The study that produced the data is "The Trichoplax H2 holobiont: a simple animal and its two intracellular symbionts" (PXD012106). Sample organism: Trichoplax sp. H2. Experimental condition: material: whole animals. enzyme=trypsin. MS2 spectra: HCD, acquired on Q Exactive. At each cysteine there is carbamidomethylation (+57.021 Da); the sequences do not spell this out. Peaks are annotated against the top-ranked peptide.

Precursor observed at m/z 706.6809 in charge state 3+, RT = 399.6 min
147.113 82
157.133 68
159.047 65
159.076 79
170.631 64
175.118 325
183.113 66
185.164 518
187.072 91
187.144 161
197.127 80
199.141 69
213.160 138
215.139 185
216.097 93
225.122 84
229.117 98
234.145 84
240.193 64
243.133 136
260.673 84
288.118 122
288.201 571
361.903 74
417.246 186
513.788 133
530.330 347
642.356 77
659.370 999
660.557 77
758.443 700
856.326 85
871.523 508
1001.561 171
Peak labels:
- y1 +R, 175.118
- y2 +I, 288.201
- y3 +E, 417.246
- y4 +L, 530.330
- y5 +E, 659.370
- y6 +V, 758.443
- y7 +L, 871.523
- b2 +AD, 187.072
- b3 +T, 288.118
- b8-18, 856.326
- a2, 159.076
- int LV-28, 185.164
- int TI-28, 187.144
- int TI-18, 197.127
- int LV, 213.160
- int TI, 215.139
- int LE-18, 225.122
- int ID, 229.117
- int LE, 243.133
Possible peptides:
#1 ADTIDDNEMLELVELEIR | confident, 99%
Chemical formula: C89H148N22O35S | Share of listed intensity explained: 81% | Bond coverage: 9 of 17 | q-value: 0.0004 | Source protein: Elongation factor Tu (TRIADDRAFT_63365, B3S4D9) | Measured neutral mass: 2117.021 Da | Order not fixed by the main ion series: A1-D2, I4-E11